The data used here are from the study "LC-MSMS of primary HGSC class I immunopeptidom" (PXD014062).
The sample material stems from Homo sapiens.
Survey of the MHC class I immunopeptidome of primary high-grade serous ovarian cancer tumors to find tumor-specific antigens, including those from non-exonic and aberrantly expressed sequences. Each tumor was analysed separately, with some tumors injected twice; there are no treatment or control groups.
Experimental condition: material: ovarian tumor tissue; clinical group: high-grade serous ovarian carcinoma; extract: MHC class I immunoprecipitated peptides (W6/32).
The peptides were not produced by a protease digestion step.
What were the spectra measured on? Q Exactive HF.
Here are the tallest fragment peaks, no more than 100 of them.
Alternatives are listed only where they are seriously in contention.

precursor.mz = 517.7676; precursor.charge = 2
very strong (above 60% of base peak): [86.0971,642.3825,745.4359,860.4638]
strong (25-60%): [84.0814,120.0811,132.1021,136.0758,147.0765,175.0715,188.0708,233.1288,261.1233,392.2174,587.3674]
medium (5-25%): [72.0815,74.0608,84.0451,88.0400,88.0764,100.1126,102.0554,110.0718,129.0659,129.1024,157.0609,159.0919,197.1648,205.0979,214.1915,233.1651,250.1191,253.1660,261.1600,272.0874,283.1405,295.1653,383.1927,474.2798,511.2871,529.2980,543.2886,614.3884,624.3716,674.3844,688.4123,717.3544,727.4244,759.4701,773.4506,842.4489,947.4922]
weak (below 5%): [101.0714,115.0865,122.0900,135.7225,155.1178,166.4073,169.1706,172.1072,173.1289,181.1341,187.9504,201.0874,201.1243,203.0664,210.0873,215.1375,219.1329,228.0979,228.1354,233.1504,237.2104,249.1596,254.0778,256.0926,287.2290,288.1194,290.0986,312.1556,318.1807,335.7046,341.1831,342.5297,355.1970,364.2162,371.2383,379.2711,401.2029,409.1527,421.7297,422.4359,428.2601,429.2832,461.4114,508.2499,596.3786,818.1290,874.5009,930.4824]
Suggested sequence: SSDGTIRLW
Confidence in the match: 0.99
Mods: none | Molecular formula: C45H71N13O15 | Precursor mass error: +1.3 ppm | Cleavages seen: 8 of 8 | Protein: WD repeat-containing protein 48 (WDR48, Q8TAF3) | Observed mass: 1033.521 Da | Order not fixed by the main ion series: none
Annotated peaks: 86.0971 [immonium L/I]; 745.4359 [y6]; 860.4638 [y7]; 147.0765 [a2]; 587.3674 [y4]; 175.0715 [b2]; 474.2798 [y3]; 688.4123 [y5]; 157.0609 [b2-H2O]; 842.4489 [y7-H2O]; 205.0979 [y1]; 272.0874 [b3-H2O]; 727.4244 [y6-H2O]; 717.3544 [b7]; 88.0400 [immonium D]; 159.0919 [immonium W]; 74.0608 [immonium T]; 947.4922 [y8]; 318.1807 [y2]; 364.2162 [y6-H2O++]; 203.0664 [SD internal]; 421.7297 [y7-H2O++]; 371.2383 [TIR internal]; 428.2601 [GTIR internal]; 290.0986 [b3]; 335.7046 [y5-H2O++]; 215.1375 [TI internal]